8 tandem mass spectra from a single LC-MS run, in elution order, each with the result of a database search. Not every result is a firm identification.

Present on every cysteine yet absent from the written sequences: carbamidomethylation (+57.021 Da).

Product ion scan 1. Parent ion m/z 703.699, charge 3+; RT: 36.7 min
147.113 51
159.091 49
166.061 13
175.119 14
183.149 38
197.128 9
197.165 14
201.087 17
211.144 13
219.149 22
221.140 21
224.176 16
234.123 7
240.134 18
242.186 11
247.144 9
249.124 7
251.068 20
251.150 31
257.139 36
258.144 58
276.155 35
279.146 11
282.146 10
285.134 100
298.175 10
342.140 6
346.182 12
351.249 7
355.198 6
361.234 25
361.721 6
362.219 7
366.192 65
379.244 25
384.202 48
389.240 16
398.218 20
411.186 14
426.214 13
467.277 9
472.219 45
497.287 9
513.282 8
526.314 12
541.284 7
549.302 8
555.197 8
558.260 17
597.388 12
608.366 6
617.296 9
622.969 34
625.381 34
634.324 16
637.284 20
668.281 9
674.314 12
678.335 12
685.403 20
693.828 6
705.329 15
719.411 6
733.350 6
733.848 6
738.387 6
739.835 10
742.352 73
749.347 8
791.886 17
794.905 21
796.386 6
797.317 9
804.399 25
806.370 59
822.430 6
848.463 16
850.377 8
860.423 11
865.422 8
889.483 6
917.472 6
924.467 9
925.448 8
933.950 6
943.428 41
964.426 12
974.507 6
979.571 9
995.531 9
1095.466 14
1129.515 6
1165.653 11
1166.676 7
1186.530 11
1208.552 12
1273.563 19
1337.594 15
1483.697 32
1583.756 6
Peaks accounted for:
y1 +K: 147.113
y2 +E: 276.155
y3 +L: 389.240
y5 +NM: 634.324
y6 +D: 749.347
y7 +G: 806.370
y8 +H: 943.428
y8++: 472.219
y9 +W: 1129.515
y10 +G: 1186.530
y11 +S: 1273.563
y11++: 637.284
y12++ +I: 693.828
y13 +P: 1483.697
y13++: 742.352
y14++ +V: 791.886
y15++ +F: 865.422
y16++ +H: 933.950
y16+++: 622.969
b2 +KI: 242.186
b3 +H: 379.244
b4 +F: 526.314
b5 +V: 625.381
b6++ +P: 361.721
b9 +ISG: 979.571
b10 +W: 1165.653
b14++: 794.905
b15++ +M: 860.423
y2-H2O: 258.144
y5-NH3: 617.296
y13-H2O++: 733.350
b2-H2O: 224.176
b3-H2O: 361.234
b3-NH3: 362.219
a3: 351.249
a5: 597.388
internal PI-CO: 183.149
internal VP: 197.128
internal PI: 211.144
internal FV-CO: 219.149
internal FV: 247.144
internal IH: 251.150
internal HF-CO: 257.139
internal HF: 285.134
internal PIS: 298.175
internal PISG: 355.198
internal HFV: 384.202
internal IHF: 398.218
internal IHFV: 497.287
internal PISGWH: 678.335
Imm-W: 159.091
y13-H2O++ M+1: 733.848
Peptide call: KIHFVPISGWHGDNMLEK as its M+1 isotope, probability 99%
Molecular formula: C97H146N26O25S
Calculated monoisotopic mass: 2107.0673 Da
Bonds covered: 16 of 17
Observed mass: 2108.075 Da (M+1 peak)
Residues the ladder does not order: K1-I2

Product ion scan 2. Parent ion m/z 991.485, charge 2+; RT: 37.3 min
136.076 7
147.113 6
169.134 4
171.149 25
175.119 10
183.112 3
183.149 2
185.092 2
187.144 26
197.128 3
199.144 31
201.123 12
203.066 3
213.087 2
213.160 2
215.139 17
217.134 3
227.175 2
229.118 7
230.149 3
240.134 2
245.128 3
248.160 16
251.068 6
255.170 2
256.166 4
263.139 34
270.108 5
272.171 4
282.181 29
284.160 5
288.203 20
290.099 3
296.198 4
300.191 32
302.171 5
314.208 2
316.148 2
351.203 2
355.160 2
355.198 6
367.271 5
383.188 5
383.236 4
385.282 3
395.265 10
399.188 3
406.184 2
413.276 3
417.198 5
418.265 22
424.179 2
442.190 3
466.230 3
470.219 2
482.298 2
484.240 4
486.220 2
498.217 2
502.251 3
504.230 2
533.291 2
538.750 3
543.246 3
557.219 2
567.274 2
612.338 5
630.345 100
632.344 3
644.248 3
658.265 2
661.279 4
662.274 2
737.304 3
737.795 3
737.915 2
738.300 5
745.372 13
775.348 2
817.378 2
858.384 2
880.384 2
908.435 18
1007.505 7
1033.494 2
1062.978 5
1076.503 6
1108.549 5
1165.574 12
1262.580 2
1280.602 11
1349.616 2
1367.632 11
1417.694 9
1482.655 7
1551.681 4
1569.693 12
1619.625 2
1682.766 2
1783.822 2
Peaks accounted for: no ion series assigned
Peptide call: no reliable match
Observed mass: 1980.955 Da

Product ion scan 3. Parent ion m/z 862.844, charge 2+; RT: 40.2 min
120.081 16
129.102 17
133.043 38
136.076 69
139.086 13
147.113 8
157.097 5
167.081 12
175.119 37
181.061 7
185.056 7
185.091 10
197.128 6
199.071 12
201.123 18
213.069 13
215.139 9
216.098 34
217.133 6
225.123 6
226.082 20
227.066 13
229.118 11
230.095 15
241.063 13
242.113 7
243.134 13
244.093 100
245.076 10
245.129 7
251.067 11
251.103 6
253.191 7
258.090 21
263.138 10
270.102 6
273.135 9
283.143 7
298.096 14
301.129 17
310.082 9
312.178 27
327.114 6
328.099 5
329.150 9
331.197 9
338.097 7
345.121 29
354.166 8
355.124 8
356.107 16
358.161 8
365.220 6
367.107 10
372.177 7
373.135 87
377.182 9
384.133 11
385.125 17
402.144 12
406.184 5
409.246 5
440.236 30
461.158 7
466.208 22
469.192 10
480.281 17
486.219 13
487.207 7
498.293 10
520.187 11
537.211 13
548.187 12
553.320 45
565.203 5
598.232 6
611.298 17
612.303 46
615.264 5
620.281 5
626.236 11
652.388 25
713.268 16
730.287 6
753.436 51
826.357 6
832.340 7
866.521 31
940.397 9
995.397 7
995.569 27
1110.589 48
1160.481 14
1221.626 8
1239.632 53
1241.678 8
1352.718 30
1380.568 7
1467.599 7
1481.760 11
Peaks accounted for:
y2 +YF: 329.150
y3 +H: 466.208
y4 +C: 626.236
y5 +S: 713.268
y6 +L: 826.357
y7 +N: 940.397
y9 +GY: 1160.481
y11 +GY: 1380.568
y12 +S: 1467.599
b2 +CP: 258.090
b3 +S: 345.121
b4 +G: 402.144
b5 +Y: 565.203
b3-H2O: 327.114
b4-H2O: 384.133
b9-NH3: 995.397
a1: 133.043
a2: 230.095
a5: 537.211
internal PSG: 242.113
internal CHY: 461.158
Imm-F: 120.081
Imm-Y: 136.076
Peptide call: CPSGYGYNLSCHYF, probability 99%
Molecular formula: C77H101N19O23S2
Calculated monoisotopic mass: 1723.6759 Da
Bonds covered: 10 of 13
Observed mass: 1723.673 Da
Residues the ladder does not order: C1-P2, G6-Y7, Y13-F14

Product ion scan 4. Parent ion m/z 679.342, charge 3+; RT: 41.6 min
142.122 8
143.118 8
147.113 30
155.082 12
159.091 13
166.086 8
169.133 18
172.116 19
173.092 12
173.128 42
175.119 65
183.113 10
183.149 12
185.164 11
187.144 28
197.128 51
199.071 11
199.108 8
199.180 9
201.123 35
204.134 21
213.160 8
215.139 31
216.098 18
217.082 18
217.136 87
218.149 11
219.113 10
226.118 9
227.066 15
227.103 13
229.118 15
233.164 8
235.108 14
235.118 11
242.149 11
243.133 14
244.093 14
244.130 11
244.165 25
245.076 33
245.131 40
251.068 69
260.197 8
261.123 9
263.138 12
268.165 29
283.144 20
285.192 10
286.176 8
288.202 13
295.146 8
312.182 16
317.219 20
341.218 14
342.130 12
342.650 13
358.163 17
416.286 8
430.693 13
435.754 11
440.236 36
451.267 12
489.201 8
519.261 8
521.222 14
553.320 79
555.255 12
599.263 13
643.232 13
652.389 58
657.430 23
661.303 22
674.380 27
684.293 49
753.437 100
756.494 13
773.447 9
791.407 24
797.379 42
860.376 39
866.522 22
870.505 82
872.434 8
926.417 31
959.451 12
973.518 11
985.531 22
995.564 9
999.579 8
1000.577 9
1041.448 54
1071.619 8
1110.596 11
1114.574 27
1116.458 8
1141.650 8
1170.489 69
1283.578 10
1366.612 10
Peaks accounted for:
y1 +R: 175.119
y2 +H: 312.182
y3 +Q: 440.236
y4 +L: 553.320
y5 +V: 652.389
y6 +T: 753.437
y7 +L: 866.522
y8 +E: 995.564
y9 +D: 1110.596
b4: 555.255
b5 +E: 684.293
b5++: 342.650
b6 +L: 797.379
b7 +E: 926.417
b8 +D: 1041.448
b8++: 521.222
b9 +E: 1170.489
b10 +L: 1283.578
b11-H2O: 1366.612
internal VLQ: 341.218
internal LED: 358.163
Peptide call: [Delta:H(2)C(2)]-ERNEELEDELTVLQHR, probability 30%
Observed mass: 2035.004 Da

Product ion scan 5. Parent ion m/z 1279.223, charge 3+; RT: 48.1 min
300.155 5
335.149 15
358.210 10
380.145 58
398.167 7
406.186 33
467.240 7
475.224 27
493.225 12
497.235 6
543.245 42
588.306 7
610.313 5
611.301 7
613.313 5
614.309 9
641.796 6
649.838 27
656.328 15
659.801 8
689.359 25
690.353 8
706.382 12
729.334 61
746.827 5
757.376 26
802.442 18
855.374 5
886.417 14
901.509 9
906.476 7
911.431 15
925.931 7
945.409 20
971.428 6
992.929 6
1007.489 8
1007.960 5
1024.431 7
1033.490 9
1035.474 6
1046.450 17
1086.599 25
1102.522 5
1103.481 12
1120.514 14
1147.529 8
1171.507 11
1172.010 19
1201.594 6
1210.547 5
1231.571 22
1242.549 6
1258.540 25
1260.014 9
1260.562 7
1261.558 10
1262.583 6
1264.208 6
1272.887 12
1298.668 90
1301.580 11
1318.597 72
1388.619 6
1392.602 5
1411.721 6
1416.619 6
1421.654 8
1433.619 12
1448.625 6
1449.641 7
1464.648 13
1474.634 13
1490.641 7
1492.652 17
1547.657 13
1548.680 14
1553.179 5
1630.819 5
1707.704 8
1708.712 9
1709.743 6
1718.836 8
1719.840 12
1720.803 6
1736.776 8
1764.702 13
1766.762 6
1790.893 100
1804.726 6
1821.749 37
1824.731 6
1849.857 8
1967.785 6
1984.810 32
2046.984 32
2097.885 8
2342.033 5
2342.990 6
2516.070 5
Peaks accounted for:
y2 +CR: 335.149
y3 +A: 406.186
y4 +H: 543.245
y5 +L: 656.328
y6 +T: 757.376
y7 +E: 886.417
y8 +F: 1033.490
y9 +N: 1147.529
y10 +N: 1261.558
y11 +G: 1318.597
y11++: 659.801
y12 +N[Deamidated]: 1433.619
y13 +G: 1490.641
y14 +G: 1547.657
y15 +C: 1707.704
y16 +G: 1764.702
y17 +G: 1821.749
y18 +Y: 1984.810
y19 +I: 2097.885
y21++ +PF: 1171.507
y28++: 1553.179
b3 +RFY: 467.240
b4 +F: 614.309
b5 +D: 729.334
b7 +SE: 945.409
b8 +T: 1046.450
b9 +G: 1103.481
b10 +K: 1231.571
b12 +CT: 1492.652
b12++: 746.827
b14 +PF: 1736.776
b15 +I: 1849.857
b17++ +YG: 1035.474
b22: 2516.070
b22++: 1258.540
b26++: 1474.634
y11-NH3: 1301.580
y17-NH3: 1804.726
y18-NH3: 1967.785
a12: 1464.648
precursor-NH3+++: 1272.887
internal PFI: 358.210
y21++ M+1: 1172.010
y15 M+1: 1708.712
Peptide call: RFYFDSETGKCTPFIYGGCGGN[Deamidated]GNNFETLHACR as its M+2 isotope, probability 90%
Molecular formula: C166H237N47O53S3
Calculated monoisotopic mass: 3832.6457 Da
Bonds covered: 26 of 32
Observed mass: 3834.647 Da (M+2 peak)
Residues the ladder does not order: R1-Y3, S6-E7, C11-T12, P13-F14, C32-R33

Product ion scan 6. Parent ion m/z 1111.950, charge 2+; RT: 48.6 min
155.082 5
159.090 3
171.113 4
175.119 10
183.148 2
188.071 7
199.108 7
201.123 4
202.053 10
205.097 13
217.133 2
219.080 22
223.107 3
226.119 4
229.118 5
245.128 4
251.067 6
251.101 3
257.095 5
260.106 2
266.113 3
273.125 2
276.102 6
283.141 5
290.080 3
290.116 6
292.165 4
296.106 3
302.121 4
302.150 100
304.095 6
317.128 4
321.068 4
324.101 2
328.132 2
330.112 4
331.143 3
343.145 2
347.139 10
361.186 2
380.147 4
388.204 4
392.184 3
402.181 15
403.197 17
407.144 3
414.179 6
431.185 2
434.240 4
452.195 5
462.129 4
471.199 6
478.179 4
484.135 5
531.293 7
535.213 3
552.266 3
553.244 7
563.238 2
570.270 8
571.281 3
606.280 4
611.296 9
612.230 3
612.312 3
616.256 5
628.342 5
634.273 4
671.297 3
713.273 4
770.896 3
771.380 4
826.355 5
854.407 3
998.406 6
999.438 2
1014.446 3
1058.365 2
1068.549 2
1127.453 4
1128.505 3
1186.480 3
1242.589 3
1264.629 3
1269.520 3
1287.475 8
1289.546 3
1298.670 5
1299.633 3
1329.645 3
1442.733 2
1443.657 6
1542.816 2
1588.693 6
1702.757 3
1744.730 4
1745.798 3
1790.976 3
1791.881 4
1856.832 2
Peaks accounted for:
y1 +W: 205.097
y2 +P: 302.150
y3 +T: 403.197
y4 +K: 531.293
b2 +AM[Oxidation]: 219.080
b3 +A: 290.116
b4 +G: 347.139
b5 +M: 478.179
b7 +GV: 634.273
b2-CH4SO: 155.082
b3-CH4SO: 226.119
b4-CH4SO: 283.141
b5-CH4SO: 414.179
b6-CH4SO: 471.199
b7-CH4SO: 570.270
b7-H2O: 616.256
internal AGM: 260.106
internal M[Oxidation]AG: 276.102
internal GVC: 317.128
internal M[Oxidation]AGM: 407.144
internal CYK: 452.195
internal CEGD: 462.129
internal CCY: 484.135
internal CYKT: 553.244
internal CCYK: 612.230
Imm-W: 159.090
Peptide call: AM[Oxidation]AGMGVCEGDLCCYKTPW as its M+1 isotope, probability 99%
Molecular formula: C92H140N24O30S5
Calculated monoisotopic mass: 2220.8771 Da
Bonds covered: 9 of 18
Observed mass: 2221.885 Da (M+1 peak)
Residues the ladder does not order: A1-M2, G6-V7, C8-Y15

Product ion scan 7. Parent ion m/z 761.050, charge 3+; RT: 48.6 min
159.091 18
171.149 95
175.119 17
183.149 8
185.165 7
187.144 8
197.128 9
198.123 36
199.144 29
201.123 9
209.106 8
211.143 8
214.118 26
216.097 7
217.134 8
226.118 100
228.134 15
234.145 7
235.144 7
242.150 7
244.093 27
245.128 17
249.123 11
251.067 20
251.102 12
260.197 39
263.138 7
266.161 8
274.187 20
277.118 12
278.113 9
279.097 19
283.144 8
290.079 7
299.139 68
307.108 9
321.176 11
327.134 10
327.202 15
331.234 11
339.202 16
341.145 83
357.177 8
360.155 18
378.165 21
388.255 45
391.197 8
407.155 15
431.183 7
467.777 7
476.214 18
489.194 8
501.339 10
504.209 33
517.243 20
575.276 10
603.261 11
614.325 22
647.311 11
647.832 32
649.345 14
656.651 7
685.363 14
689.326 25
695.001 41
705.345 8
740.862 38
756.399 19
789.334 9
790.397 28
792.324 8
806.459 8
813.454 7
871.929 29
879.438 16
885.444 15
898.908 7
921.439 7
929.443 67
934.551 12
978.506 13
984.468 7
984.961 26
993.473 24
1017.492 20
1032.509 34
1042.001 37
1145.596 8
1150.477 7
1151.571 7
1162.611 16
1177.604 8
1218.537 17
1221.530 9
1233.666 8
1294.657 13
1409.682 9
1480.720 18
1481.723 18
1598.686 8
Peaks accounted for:
y2 +LK: 260.197
y3 +A: 331.234
y4 +G: 388.255
y5 +I: 501.339
y8 +RNY: 934.551
y8++: 467.777
y11 +MND: 1294.657
y11++: 647.832
y12 +N[Deamidated]: 1409.682
y12++: 705.345
y13 +A: 1480.720
y13++: 740.862
y14++ +V: 790.397
y15++ +Y: 871.929
y16++ +D: 929.443
y17++ +Q: 993.473
y18++ +P: 1042.001
y18+++: 695.001
b2 +VV: 199.144
y10-H2O: 1145.596
y17-H2O++: 984.468
y17-NH3++: 984.961
a2: 171.149
internal IGA: 242.150
internal PQD: 341.145
internal DYV: 378.165
internal NYI: 391.197
internal QDY: 407.155
internal PQDY: 504.209
y13 M+1: 1481.723
Peptide call: VVPQDYVAN[Deamidated]MNDRNYIGALK, probability 99%
Molecular formula: C100H157N27O32S
Calculated monoisotopic mass: 2280.1209 Da
Bonds covered: 13 of 19
Observed mass: 2280.128 Da
Residues the ladder does not order: M10-D12, R13-Y15, L19-K20

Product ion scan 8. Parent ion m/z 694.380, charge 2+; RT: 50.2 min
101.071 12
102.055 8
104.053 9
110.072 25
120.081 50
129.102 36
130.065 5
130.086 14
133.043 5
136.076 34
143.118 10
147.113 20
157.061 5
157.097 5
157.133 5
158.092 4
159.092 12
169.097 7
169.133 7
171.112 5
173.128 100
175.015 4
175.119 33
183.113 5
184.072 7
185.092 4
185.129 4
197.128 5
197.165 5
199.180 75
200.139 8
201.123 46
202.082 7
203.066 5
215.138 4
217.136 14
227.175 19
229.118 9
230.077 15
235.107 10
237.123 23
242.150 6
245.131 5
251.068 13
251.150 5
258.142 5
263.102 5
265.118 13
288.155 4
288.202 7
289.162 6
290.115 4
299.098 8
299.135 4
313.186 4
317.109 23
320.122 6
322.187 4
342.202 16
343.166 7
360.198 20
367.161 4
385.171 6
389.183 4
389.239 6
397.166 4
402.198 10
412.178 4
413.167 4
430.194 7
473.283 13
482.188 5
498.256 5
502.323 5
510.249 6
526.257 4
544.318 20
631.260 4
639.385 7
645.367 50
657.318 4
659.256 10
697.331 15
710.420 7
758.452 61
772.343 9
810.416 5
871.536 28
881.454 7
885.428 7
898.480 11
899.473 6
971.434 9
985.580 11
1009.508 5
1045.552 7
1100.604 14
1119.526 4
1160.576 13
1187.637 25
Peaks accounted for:
y1 +K: 147.113
y3 +LE: 389.239
y4 +I: 502.323
y5 +H: 639.385
y6 +A: 710.420
y8 +GM: 898.480
y9 +F: 1045.552
y10 +D: 1160.576
b2 +LI: 227.175
b3 +D: 342.202
b8: 885.428
y1-H2O: 129.102
y1-NH3: 130.086
y2-H2O: 258.142
y8-NH3: 881.454
a2: 199.180
internal DFG: 320.122
internal AHI: 322.187
internal GMAH: 397.166
Imm-E: 102.055
Imm-M: 104.053
Imm-H: 110.072
Imm-F: 120.081
Peptide call: LIDFGMAHILEK as its M+1 isotope, probability 95%
Molecular formula: C64H103N15O17S
Calculated monoisotopic mass: 1385.7377 Da
Bonds covered: 8 of 11
Observed mass: 1386.745 Da (M+1 peak)
Residues the ladder does not order: G5-M6, L10-E11

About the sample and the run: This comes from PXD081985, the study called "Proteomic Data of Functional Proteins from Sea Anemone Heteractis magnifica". Tissue lysed in urea buffer with protease inhibitors, 10 kDa ultrafiltration, TCEP reduction, iodoacetamide alkylation, acetone precipitation, trypsin digestion, C18 desalting; Easy-nanoLC 1200 with Q Exactive Plus, positive mode, HCD data-dependent acquisition. Conditions of this sample: organism: Heteractis magnifica; material: tentacle tissue. The proteins underwent trypsin digestion. Tandem mass spectra were obtained by HCD.